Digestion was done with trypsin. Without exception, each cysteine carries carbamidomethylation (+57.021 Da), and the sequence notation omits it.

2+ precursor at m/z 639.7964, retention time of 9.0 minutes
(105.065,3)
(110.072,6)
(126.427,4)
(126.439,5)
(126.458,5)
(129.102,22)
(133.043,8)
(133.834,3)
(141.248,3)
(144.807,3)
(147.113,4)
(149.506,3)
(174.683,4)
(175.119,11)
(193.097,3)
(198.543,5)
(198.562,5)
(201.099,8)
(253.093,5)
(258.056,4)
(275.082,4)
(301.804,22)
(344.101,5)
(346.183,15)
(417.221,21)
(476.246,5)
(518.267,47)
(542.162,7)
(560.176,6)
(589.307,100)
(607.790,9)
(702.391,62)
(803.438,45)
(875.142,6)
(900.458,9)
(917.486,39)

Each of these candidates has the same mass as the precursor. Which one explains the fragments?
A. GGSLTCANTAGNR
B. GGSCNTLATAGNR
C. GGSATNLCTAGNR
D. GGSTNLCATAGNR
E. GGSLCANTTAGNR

Choice B (GGSCNTLATAGNR). Tally of matched b and y ions: 4 for A, 8 for B, 4 for C, 5 for D and 4 for E.

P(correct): 99%
Peak assignments: {"175.119": "y1", "346.183": "y3", "417.221": "y4", "518.267": "y5", "589.307": "y6", "702.391": "y7", "803.438": "y8", "917.486": "y9", "900.458": "y9-NH3", "344.101": "b4-H2O", "560.176": "b6-NH3", "275.082": "CN internal", "133.043": "immonium C(cam)"}